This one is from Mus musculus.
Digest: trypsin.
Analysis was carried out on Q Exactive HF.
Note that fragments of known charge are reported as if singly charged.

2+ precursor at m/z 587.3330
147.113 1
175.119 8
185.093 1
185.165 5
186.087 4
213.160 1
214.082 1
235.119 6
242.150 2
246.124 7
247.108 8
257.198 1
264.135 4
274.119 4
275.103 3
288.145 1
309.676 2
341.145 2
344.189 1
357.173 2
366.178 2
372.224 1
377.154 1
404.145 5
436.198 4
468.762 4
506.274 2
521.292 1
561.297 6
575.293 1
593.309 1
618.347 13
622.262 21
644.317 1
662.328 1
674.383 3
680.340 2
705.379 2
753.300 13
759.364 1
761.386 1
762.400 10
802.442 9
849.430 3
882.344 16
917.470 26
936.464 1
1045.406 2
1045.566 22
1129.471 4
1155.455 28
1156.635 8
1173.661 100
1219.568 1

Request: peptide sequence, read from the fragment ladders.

The precursor is at m/z 587.3330, its charge is 2+, and its neutral mass is 1172.651 Da.

Here is the y series, read from the C-terminus and starting from water plus a proton (19.018):
y1 175.119: +156.101 = R
y? 561.297: +386.178 = a gap, not read here
y? 674.383: +113.086 = L/I
y? 802.442: +128.059 = Q
y? 917.470: +115.028 = D
y? 1045.566: +128.096 = K
Last y -> MH+ (whole peptide): 128.09 = K

From the N-terminus, the b series, with one proton (1.007) as its origin:
b2 257.198: +256.191 = a mass that would fit K + K
b3 372.224: +115.026 = D

These singly charged ions give only part of the sequence: KKDQL<386.178>R. Any L could be I.

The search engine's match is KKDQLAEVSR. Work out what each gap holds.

The gap of 386.178 is AEVS, calculated 386.180.
Whole peptide: calculated 1172.651 Da, measured 1172.651.

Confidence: 99%
Fragment ions:
y1: 175.12
b2: 257.20
b3: 372.22
y5: 561.30
y6: 674.38
y7: 802.44
y8: 917.47
y9: 1045.57
prec: 1173.66